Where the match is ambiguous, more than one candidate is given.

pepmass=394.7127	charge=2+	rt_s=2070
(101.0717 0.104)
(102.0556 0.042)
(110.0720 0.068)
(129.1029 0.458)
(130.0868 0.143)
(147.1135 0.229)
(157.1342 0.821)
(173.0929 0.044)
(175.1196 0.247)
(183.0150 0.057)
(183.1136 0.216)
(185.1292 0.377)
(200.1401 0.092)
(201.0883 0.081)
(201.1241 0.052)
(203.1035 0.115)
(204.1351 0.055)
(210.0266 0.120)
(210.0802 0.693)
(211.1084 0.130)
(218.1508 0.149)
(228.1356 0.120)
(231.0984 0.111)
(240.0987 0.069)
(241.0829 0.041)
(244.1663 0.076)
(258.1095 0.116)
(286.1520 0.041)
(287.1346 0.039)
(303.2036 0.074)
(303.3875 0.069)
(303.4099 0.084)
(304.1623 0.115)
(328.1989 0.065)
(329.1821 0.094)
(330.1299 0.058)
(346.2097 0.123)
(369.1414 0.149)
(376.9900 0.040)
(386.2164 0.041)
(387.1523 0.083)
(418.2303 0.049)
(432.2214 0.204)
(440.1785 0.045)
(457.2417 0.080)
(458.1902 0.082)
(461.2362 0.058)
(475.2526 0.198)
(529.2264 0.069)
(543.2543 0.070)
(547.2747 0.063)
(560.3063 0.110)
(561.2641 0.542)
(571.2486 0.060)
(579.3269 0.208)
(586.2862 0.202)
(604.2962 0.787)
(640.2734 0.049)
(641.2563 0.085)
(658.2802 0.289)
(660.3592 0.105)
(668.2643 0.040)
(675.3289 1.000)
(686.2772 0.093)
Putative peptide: LAEEQAK (99%)
Calculated mass: 787.4076 Da; Error: +4.1 ppm; Explained intensity: 55%; Bond coverage: 6 of 6; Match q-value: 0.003; Measured neutral mass: 787.411 Da
Fragment ions: 675.33 (y(6)), 157.13 (a(2)), 604.30 (y(5)), 129.10 (y(1)-H2O), 185.13 (b(2)), 147.11 (y(1)), 586.29 (y(5)-H2O), 475.25 (y(4)), 218.15 (y(2)), 369.14 (int EEQ-H2O), 130.09 (y(1)-NH3), 346.21 (y(3)), 258.11 (int EQ), 101.07 (Q immonium), 329.18 (y(3)-NH3), 200.14 (y(2)-H2O), 387.15 (int EEQ), 458.19 (int AEEQ), 201.09 (int AE), 457.24 (y(4)-H2O), 240.10 (int EQ-H2O), 328.20 (y(3)-H2O), 330.13 (int AEE), 201.12 (y(2)-NH3), 173.09 (int AE-CO), 102.06 (E immonium)

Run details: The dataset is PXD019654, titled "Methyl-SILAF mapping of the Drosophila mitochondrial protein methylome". The sample originates from Drosophila melanogaster. The study maps mitochondrial protein methylation in Drosophila larvae using stable isotope labelling of amino acids in flies (methyl-SILAF) on holidic food. These runs appear to test whether folate species contribute methyl groups to proteins: larvae were fed heavy-labelled serine and total lysates were compared with a background run. Proteins were digested with trypsin. Fragmentation = HCD.